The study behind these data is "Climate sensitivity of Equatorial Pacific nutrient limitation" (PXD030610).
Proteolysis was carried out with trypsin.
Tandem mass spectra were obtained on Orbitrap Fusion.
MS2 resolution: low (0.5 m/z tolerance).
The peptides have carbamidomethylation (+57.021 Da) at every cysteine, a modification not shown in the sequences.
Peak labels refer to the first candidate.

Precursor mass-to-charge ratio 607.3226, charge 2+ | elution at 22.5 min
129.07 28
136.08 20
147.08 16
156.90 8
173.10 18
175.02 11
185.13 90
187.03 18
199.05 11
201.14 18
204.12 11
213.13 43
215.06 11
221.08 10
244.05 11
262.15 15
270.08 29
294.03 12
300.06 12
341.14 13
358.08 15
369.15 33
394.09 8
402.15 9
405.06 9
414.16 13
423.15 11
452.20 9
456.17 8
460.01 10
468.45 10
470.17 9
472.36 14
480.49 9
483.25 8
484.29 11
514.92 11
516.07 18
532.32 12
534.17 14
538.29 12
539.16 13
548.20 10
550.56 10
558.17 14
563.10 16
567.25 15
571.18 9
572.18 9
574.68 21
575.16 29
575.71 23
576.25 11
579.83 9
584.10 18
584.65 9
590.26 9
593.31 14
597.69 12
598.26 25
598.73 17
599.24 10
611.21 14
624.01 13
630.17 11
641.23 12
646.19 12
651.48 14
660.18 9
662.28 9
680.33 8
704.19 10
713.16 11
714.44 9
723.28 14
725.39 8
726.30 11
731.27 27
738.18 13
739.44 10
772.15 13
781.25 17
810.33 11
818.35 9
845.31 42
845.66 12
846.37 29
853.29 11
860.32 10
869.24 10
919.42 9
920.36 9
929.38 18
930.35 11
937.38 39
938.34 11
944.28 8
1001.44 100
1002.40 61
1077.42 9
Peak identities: 175.02 [y1 +R] | 630.17 [y5] | 845.31 [y7 +NT] | 944.28 [y8 +V] | 1001.44 [y9 +G] | 213.13 [b2 +VI] | 270.08 [b3 +G] | 567.25 [b6-NH3] | 185.13 [a2] | 341.14 [a4] | 369.15 [y3 or b4] | 483.25 [b5 or y4] | 731.27 [y6 or b7] | 598.26 [precursor-H2O++] | 1002.40 [y9 isotope]
Sequence: VIGVNTM[Oxidation]NPPR - very high, 99%
Formula: C51H88N16O16S
Calculated monoisotopic mass: 1212.6285 Da
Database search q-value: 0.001
Precursor neutral mass: 1212.631 Da
Residues the ladder does not order: V1-I2, N5-T6, M7-P10